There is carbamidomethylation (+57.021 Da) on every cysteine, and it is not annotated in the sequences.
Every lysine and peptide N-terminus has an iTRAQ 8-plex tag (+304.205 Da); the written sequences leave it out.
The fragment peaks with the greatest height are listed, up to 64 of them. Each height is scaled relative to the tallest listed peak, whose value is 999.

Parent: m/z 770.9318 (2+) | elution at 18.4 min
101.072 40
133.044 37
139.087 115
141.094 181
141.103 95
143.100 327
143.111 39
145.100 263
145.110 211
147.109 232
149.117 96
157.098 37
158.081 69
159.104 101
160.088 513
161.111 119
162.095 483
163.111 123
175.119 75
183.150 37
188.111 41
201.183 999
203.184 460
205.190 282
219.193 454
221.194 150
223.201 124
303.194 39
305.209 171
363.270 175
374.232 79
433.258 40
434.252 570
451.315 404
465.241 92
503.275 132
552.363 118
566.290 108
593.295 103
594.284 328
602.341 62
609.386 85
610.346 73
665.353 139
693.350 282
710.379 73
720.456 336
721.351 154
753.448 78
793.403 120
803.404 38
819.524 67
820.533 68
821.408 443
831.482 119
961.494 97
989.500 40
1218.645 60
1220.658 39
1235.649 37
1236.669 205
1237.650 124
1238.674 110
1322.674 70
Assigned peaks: Q immonium (101.072); C(cam) immonium (133.044); intact tag (305.209); b1 (434.252); y1 (451.315); y2 (552.363); a2 (566.290); b2 (594.284); a3 (665.353); b3 (693.350); y4 (720.456); b4-H2O (803.404); b4 (821.408); y5-NH3 (831.482); b6 (989.500)
Plausible peptides:
* ECVQPATK - confident
Modifications: only the fixed ones | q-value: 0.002 | Taxon: Homo sapiens | Residues the ladder does not order: P5-A6

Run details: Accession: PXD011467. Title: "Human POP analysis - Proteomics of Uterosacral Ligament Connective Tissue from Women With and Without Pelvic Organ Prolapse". organism=Homo sapiens. Tissue ground in liquid nitrogen, extracted in SDS/DTT/Tris buffer at 95 °C with sonication, tryptic digestion, iTRAQ labelling, LC-MS/MS on a Q Exactive. Sample conditions: material: uterosacral ligament connective tissue. The peptides come from proteins digested with trypsin. Data were collected on Q Exactive.